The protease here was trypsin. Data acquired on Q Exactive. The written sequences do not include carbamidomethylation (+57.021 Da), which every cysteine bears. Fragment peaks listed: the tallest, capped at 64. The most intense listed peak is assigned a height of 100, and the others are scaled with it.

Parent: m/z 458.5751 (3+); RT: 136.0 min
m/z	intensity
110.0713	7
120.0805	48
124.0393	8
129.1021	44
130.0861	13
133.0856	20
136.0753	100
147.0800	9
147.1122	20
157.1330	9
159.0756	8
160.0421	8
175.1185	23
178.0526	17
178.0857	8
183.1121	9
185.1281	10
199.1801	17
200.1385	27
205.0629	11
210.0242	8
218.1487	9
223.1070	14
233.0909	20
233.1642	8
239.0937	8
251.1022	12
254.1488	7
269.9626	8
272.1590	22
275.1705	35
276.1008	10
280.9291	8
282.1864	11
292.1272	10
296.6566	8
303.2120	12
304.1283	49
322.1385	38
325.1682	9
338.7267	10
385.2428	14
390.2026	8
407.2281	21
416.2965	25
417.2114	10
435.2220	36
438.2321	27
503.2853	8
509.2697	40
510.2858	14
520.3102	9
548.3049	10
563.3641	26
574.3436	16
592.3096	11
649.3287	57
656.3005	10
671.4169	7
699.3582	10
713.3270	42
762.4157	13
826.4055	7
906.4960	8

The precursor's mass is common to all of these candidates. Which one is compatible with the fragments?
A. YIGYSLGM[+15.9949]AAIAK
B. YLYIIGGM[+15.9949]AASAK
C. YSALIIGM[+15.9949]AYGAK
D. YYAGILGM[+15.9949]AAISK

YSALIIGM[+15.9949]AYGAK, candidate C.

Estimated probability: 99%
Ion assignments:
129.10,y1-H2O
130.09,y1-NH3
136.08,imm. Y
147.11,y1
157.13,int(AL-CO)
159.08,int(SA)
185.13,int(AL)
200.14,y2-H2O
205.06,int(GM[+15.9949])
218.15,y2
223.11,a2
233.09,b2-H2O
251.10,b2
254.15,int(SAL-H2O)
272.16,int(SAL)
275.17,y3
276.10,int(GM[+15.9949]A)
292.13,int(AYG)
304.13,b3-H2O
322.14,b3
385.24,int(SALI)
407.23,a4
417.21,b4-H2O
435.22,b4
438.23,y4
509.27,y5
520.31,a5
548.30,b5
592.31,y6-CH4SO
649.33,y7-CH4SO
656.30,y6
713.33,y7
762.42,y8-CH4SO
826.41,y8